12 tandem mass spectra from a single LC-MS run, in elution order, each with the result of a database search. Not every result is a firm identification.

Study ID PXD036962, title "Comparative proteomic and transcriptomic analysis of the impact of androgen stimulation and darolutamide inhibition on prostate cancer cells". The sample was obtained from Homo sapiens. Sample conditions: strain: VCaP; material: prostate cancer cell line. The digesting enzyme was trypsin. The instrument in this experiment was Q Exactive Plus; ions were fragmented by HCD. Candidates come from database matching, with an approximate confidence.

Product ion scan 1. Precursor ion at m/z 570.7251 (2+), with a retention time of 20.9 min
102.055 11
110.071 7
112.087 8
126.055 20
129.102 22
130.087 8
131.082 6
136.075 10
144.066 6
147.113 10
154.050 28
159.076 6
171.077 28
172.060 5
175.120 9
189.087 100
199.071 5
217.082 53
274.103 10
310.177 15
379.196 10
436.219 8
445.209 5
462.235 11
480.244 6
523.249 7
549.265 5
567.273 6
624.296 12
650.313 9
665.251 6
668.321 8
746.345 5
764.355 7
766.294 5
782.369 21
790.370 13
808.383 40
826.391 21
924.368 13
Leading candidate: SEGTTSTS(ph)YK
Posterior probability: 0.95
Also possible: nothing close
Modified residues: phosphorylation on S8
Monoisotopic mass: 1139.4384 Da
Precursor mass error: -2.4 ppm
Species: Homo sapiens
Precursor neutral mass: 1139.436 Da
Ion assignments: 147.113 y1, 310.177 y2, 665.251 y5, 766.294 y6, 924.368 y8, 217.082 b2, 274.103 b3, 129.102 y1-H2O, 130.087 y1-NH3, 379.196 y3-H3PO4, 480.244 y4-H3PO4, 567.273 y5-H3PO4, 668.321 y6-H3PO4, 826.391 y8-H3PO4, 199.071 b2-H2O, 189.087 a2, 131.082 int. GT-CO, 159.076 int. GT, 102.055 imm(E), 136.075 imm(Y)

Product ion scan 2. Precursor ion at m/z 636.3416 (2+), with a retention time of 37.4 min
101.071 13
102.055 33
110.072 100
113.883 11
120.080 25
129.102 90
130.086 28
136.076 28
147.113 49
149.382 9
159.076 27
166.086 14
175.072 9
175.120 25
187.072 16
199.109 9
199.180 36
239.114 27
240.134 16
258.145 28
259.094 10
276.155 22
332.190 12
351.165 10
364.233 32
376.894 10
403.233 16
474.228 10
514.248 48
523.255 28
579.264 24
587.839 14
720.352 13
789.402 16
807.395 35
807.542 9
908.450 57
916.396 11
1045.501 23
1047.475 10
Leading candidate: IIHTSVW(diox)AGQK
Posterior probability: 0.85
Also possible: nothing close
Modified residues: dioxidation on W7
Monoisotopic mass: 1270.6670 Da
Precursor mass error: +1.3 ppm
Species: Homo sapiens
Precursor neutral mass: 1270.669 Da
Ion assignments: 147.113 y1, 332.190 y3, 403.233 y4, 807.395 y7, 908.450 y8, 1045.501 y9, 523.255 y9++, 364.233 b3, 129.102 y1-H2O, 130.086 y1-NH3, 258.145 y2-NH3, 514.248 y9-H2O++, 199.180 a2, 239.114 int. HT, 101.071 imm(Q), 110.072 imm(H)

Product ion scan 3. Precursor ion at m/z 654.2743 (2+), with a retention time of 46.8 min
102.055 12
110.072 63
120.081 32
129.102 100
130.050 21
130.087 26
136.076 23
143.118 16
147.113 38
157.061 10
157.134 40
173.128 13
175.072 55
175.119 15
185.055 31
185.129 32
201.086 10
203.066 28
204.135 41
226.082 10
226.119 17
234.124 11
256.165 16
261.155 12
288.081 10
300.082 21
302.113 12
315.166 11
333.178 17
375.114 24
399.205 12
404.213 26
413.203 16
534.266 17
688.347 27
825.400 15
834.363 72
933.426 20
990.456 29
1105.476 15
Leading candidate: DSDGVD(-h2o)GFEAEGK
Posterior probability: 0.70
Also possible: DSDGVDGFE(-h2o)AEGK - 0.15
Species: Homo sapiens
Precursor neutral mass: 1306.534 Da
Ion assignments (best match): 147.113 y1, 204.135 y2, 333.178 y3, 404.213 y4, 834.363 y8, 933.426 y9, 990.456 y10, 1105.476 y11, 203.066 b2, 375.114 b4, 129.102 y1-H2O, 130.087 y1-NH3, 315.166 y3-H2O, 185.055 b2-H2O, 300.082 b3-H2O, 175.072 a2, 201.086 int. EA, 302.113 int. D(-h2o)GF, 102.055 imm(E), 120.081 imm(F)

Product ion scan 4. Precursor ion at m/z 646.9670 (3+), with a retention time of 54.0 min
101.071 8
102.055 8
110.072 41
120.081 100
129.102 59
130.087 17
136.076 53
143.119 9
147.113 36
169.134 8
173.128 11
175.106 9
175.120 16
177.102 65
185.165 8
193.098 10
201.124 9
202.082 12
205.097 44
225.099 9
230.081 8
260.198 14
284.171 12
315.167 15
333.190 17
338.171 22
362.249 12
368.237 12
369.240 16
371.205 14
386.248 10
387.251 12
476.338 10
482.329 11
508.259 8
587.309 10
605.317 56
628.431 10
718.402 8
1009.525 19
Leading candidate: GFVGYM(ox)EESGFLPHSHK picked at isotope +1
Posterior probability: 0.99
Also possible: nothing close
Modified residues: oxidation on M6
Monoisotopic mass: 1936.8778 Da
Species: Homo sapiens
Precursor neutral mass: 1937.879 Da (M+1 peak)
Ion assignments: 147.113 y1, 284.171 y2, 371.205 y3, 508.259 y4, 605.317 y5, 718.402 y6, 1009.525 y9, 205.097 b2, 129.102 y1-H2O, 130.087 y1-NH3, 587.309 y5-H2O, 177.102 a2, 225.099 int. HS, 102.055 imm(E), 110.072 imm(H), 120.081 imm(F), 136.076 imm(Y)

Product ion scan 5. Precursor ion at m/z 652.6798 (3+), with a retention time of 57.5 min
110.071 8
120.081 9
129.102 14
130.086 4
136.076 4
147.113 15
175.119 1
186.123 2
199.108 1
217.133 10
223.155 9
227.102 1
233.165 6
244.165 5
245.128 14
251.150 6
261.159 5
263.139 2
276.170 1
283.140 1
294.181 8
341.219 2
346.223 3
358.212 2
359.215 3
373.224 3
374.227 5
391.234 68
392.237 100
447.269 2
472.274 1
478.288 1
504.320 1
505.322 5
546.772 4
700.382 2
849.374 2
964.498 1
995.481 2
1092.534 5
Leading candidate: HIITVDGKPPTW(kyn)SEFPK
Posterior probability: 0.35
Also possible: nothing close
Precursor neutral mass: 1955.018 Da
Ion assignments: 147.113 y1, 244.165 y2, 391.234 y3, 995.481 y8, 1092.534 y9, 546.772 y9++, 251.150 b2, 129.102 y1-H2O, 130.086 y1-NH3, 373.224 y3-H2O, 346.223 b3-H2O, 447.269 b4-H2O, 472.274 b9-H2O++, 223.155 a2, 186.123 int. GK, 199.108 int. PT, 217.133 int. FP-CO, 245.128 int. FP, 110.071 imm(H), 120.081 imm(F)

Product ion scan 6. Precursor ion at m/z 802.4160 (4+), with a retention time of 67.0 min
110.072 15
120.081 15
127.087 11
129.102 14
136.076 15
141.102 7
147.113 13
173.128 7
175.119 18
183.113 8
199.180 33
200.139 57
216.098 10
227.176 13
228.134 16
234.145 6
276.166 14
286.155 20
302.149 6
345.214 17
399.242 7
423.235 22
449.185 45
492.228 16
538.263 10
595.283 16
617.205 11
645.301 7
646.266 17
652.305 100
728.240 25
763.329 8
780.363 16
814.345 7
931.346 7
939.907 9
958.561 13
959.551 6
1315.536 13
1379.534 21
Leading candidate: NITNNADIQQM(ox)NRPSNVAHILQTLSAPTK picked at isotope +1
Posterior probability: 0.55
Also possible: nothing close
Precursor neutral mass: 3205.635 Da (M+1 peak)
Ion assignments: 147.113 y1, 345.214 y3, 958.561 y9, 228.134 b2, 129.102 y1-H2O, 200.139 a2, 110.072 imm(H)

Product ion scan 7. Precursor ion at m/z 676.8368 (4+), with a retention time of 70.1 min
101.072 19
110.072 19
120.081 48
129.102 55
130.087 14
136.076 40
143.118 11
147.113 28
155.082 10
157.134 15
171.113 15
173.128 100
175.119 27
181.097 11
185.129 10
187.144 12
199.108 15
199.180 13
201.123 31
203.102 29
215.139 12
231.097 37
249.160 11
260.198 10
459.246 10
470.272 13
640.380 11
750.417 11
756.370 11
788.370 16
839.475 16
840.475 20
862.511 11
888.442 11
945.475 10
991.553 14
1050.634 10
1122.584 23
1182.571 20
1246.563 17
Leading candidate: TVDSDPTVLSIGGSKPEDM(ox)LWFHR picked at isotope +1
Posterior probability: 0.85
Also possible: nothing close
Modified residues: oxidation on M19
Monoisotopic mass: 2702.3010 Da
Species: Homo sapiens
Precursor neutral mass: 2703.318 Da (M+1 peak)
Ion assignments: 175.119 y1, 459.246 y3, 1246.563 y9, 788.370 y13++, 201.123 b2, 1182.571 y9-CH4SO, 756.370 y13-CH4SO++, 173.128 a2, 110.072 imm(H), 120.081 imm(F)

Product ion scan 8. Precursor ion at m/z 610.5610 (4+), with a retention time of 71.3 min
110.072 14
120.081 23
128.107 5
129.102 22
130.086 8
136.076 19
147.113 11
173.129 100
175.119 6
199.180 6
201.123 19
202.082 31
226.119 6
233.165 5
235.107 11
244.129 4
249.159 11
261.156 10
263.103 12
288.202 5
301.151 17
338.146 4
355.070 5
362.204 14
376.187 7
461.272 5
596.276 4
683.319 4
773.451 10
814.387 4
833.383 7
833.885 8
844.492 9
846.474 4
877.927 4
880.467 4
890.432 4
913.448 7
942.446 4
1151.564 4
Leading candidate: SLSNVIAHEISHSW(diox)TGNLVTNK
Posterior probability: 0.40
Also possible: nothing close
Precursor neutral mass: 2438.215 Da
Ion assignments: 147.113 y1, 261.156 y2, 362.204 y3, 461.272 y4, 846.474 y8, 1151.564 y10, 877.927 y15++, 913.448 y16++, 201.123 b2, 129.102 y1-H2O, 130.086 y1-NH3, 244.129 y2-NH3, 173.129 a2, 202.082 int. SN, 301.151 int. SNV, 338.146 int. AHE, 110.072 imm(H)

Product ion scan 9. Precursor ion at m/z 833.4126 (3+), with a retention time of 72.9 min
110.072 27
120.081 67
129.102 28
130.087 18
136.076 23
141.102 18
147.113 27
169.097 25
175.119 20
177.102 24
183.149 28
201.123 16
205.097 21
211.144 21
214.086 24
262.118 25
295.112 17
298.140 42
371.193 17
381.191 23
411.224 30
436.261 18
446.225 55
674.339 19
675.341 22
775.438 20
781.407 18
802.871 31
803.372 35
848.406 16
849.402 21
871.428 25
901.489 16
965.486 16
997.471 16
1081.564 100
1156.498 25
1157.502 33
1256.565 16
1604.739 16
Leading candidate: LPAELQELPGLSHQYW(diox)SAPSDK
Posterior probability: 0.35
Also possible: nothing close
Precursor neutral mass: 2497.216 Da
Ion assignments: 147.113 y1, 446.225 y4, 1604.739 y14, 802.871 y14++, 211.144 b2, 411.224 b4, 781.407 b7, 129.102 y1-H2O, 130.087 y1-NH3, 183.149 a2, 298.140 int. PAE, 371.193 int. ELQ, 110.072 imm(H), 136.076 imm(Y), 803.372 y14++ iso1

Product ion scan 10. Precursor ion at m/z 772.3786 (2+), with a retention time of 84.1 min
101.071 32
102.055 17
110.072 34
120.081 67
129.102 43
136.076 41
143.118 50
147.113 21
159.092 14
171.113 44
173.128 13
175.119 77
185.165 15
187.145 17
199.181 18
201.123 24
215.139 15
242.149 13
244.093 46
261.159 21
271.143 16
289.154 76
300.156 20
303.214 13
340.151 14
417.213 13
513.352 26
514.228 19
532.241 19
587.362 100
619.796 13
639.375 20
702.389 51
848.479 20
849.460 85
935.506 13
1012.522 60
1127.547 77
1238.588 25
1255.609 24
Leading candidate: (fo)-FLQDYFDGNLKR
Posterior probability: 0.70
Also possible: nothing close
Precursor neutral mass: 1542.743 Da
Ion assignments: 175.119 y1, 303.214 y2, 587.362 y5, 702.389 y6, 849.460 y7, 1012.522 y8, 1127.547 y9, 1255.609 y10, 289.154 b2, 417.213 b3, 532.241 b4, 1238.588 y10-NH3, 619.796 y10-NH3++, 271.143 b2-H2O, 514.228 b4-H2O, 261.159 a2, 242.149 int. LQ, 244.093 int. QD, 101.071 imm(Q), 120.081 imm(F), 136.076 imm(Y)

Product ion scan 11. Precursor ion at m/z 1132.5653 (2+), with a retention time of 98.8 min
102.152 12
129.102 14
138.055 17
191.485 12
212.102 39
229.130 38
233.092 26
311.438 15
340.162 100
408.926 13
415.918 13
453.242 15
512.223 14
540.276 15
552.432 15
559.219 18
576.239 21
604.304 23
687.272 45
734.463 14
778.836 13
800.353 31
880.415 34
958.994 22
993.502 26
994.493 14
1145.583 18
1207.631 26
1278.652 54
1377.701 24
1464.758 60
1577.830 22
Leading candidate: (fo)-GFDPNQLSVATLLFEGDREK
Posterior probability: 0.80
Also possible: nothing close
Precursor neutral mass: 2263.116 Da
Ion assignments: 604.304 y5, 880.415 y7, 993.502 y8, 1207.631 y10, 1278.652 y11, 1464.758 y13, 1577.830 y14, 958.994 y17++, 233.092 b2, 559.219 b5, 687.272 b6, 800.353 b7, 129.102 y1-H2O, 212.102 int. PN, 340.162 int. PNQ, 453.242 int. PNQL, 540.276 int. PNQLS

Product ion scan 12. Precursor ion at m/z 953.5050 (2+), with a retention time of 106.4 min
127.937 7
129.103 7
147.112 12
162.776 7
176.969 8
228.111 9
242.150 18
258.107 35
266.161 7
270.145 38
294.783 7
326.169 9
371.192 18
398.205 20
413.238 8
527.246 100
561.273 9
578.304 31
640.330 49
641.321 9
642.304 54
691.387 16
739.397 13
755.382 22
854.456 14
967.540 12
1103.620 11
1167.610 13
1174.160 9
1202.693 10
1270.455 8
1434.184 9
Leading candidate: (fo)-QIQELVEAIVLPM(ox)NHK
Posterior probability: 0.90
Also possible: nothing close
Modified residues: formylation on the N-terminus and oxidation on M13
Monoisotopic mass: 1905.0030 Da
Precursor mass error: -4.0 ppm
Species: Homo sapiens
Precursor neutral mass: 1904.995 Da
Ion assignments: 147.112 y1, 642.304 y5, 755.382 y6, 854.456 y7, 967.540 y8, 1167.610 y10, 270.145 b2, 398.205 b3, 527.246 b4, 640.330 b5, 739.397 b6, 129.103 y1-H2O, 266.161 y2-H2O, 578.304 y5-CH4SO, 691.387 y6-CH4SO, 1103.620 y10-CH4SO, 1202.693 y11-CH4SO, 242.150 a2, 258.107 int. QE, 371.192 int. IQE, 413.238 int. LVEA